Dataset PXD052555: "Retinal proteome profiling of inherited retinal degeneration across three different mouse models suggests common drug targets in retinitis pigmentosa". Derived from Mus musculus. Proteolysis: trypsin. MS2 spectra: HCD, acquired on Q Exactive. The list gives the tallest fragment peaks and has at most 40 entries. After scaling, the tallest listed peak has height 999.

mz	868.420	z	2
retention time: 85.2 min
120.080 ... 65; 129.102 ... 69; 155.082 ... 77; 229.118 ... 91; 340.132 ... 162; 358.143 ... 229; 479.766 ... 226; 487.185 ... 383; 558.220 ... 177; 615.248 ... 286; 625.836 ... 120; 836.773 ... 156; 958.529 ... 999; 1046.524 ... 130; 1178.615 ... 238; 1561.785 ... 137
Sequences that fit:
1) C[Pyro-carbamidomethyl]TIEAGYPGVLSSRDK | possible, 40%
2) something else | possible, 60%
Precursor neutral mass: 1734.825 Da
Peaks accounted for:
120.080 ... 65 "unassigned"; 129.102 ... 69 "y1-H2O+"; 155.082 ... 77 "int(PG)"; 229.118 ... 91 "unassigned"; 340.132 ... 162 "b3-H2O+"; 358.143 ... 229 "b3+"; 479.766 ... 226 "y9++"; 487.185 ... 383 "b4+"; 558.220 ... 177 "b5+"; 615.248 ... 286 "b6+"; 625.836 ... 120 "unassigned"; 836.773 ... 156 "unassigned"; 958.529 ... 999 "y9+"; 1046.524 ... 130 "unassigned"; 1178.615 ... 238 "y11+"; 1561.785 ... 137 "unassigned"